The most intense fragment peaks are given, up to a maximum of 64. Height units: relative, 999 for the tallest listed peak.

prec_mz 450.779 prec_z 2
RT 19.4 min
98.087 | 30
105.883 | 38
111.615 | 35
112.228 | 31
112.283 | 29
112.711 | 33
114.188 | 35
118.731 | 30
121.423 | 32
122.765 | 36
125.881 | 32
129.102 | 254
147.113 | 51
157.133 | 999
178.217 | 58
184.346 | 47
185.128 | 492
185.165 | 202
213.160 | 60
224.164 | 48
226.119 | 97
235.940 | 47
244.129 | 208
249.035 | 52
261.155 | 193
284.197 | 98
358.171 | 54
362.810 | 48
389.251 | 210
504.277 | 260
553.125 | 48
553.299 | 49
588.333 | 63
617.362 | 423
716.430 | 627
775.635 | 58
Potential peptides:
  AIVIDKNK (0.99)
Chemical formula: C40H73N11O12 | Monoisotopic mass: 899.5440 Da | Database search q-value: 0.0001 | Protein match: Glycosyl hydrolase, BNR repeat-containing protein (Fjoh_4778, A5FAJ8) | Protein positions: 56-63 | Order not shown by the fragments: A1-I2
Peak annotations: 129.10 y1-H2O | 147.11 y1 | 157.13 a2 | 185.13 b2 | 185.17 int. IV-CO | 213.16 int. IV | 244.13 y2-NH3 | 261.16 y2 | 284.20 b3 | 358.17 int. DKN | 389.25 y3 | 504.28 y4 | 617.36 y5 | 716.43 y6

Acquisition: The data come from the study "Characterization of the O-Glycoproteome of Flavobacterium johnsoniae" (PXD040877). The sample was taken from Flavobacterium johnsoniae UW101. Sample conditions: strain: UW101; extract: SDS-PAGE gel bands, trypsin digest. Protease used: trypsin. For these measurements the instrument was Orbitrap Fusion Lumos.